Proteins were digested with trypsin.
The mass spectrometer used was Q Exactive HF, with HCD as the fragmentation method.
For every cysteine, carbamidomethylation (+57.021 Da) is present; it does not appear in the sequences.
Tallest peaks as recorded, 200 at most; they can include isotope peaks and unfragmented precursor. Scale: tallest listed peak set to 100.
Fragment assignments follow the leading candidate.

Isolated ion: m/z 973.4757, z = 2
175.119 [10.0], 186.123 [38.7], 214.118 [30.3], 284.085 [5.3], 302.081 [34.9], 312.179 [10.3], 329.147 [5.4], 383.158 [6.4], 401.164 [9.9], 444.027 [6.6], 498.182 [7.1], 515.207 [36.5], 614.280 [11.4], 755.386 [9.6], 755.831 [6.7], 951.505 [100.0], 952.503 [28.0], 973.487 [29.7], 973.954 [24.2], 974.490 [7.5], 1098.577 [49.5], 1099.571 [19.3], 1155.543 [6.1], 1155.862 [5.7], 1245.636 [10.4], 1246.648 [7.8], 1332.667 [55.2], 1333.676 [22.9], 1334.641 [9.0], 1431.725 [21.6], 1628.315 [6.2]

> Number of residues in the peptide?
A total of 17 residues.

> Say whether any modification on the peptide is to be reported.
No modifications to list.

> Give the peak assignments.
175.119 y1+, 312.179 y2+, 755.386 y6+, 951.505 y8+, 1098.577 y9+, 1245.636 y10+, 1332.667 y11+, 1431.725 y12+, 214.118 b2+, 329.147 b3+, 515.207 b5+, 614.280 b6+, 498.182 b5-NH3+, 186.123 a2+, 952.503 y8+ iso1, 1099.571 y9+ iso1, 1246.648 y10+ iso1, 1333.676 y11+ iso1

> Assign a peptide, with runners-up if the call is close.
#1 NVDGEVSFFPVSENIHR [0.99]

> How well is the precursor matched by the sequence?
Theoretical m/z 973.4738; mass error +2.0 ppm.

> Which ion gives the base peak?
m/z 951.505 represents y8+, namely the last 8 residues (PVSENIHR), charge 1+.